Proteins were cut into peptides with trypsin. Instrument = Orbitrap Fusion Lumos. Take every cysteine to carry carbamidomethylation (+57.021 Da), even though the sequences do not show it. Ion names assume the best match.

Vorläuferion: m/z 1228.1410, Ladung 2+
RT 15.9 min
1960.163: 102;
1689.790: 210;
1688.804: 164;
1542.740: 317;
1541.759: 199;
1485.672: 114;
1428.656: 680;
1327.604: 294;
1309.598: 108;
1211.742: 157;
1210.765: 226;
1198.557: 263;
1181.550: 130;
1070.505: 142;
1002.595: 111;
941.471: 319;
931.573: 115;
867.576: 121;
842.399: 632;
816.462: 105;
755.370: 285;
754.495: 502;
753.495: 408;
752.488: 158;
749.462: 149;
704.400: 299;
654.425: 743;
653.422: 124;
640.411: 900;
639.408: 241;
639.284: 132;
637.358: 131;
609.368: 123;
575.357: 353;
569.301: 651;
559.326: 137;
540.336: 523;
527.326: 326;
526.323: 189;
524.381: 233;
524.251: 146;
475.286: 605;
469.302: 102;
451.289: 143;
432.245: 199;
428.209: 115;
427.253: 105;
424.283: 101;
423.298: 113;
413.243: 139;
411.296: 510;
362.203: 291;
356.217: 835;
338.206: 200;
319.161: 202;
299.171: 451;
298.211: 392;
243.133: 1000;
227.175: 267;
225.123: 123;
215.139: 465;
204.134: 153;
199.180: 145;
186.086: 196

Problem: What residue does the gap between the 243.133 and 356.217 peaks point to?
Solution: The separation is 113.084, consistent with leucine or isoleucine (L/I) at residue mass 113.084.

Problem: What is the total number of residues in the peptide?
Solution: It has 22 residues.

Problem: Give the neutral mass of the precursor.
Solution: 2454.267 Da [(m/z − 1.00728) × 2].

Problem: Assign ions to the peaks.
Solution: 204.134 y2, 319.161 y3, 432.245 y4, 569.301 y5, 755.370 y7, 842.399 y8, 941.471 y9, 1070.505 y10, 1198.557 y11, 1327.604 y12, 1428.656 y13, 1541.759 y14, 1688.804 y15, 243.133 b2, 356.217 b3, 469.302 b4, 526.323 b5, 1181.550 y11-NH3, 1309.598 y12-H2O, 225.123 b2-H2O, 338.206 b3-H2O, 451.289 b4-H2O, 637.358 b6-NH3, 749.462 b7-H2O, 215.139 a2, 186.086 internal-GQ, 199.180 internal-LL-CO, 227.175 internal-LL, 299.171 internal-LGQ

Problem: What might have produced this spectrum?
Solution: ELLLGQLFLTEQEVSGEHLDGK - near certain, 99%

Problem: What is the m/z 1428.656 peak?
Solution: m/z 1428.656 is assigned as y13, that is, the last 13 residues (TEQEVSGEHLDGK), charge 1+.

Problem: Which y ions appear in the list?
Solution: y2, y3, y4, y5, y7, y8, y9, y10, y11, y12, y13, y14 and y15.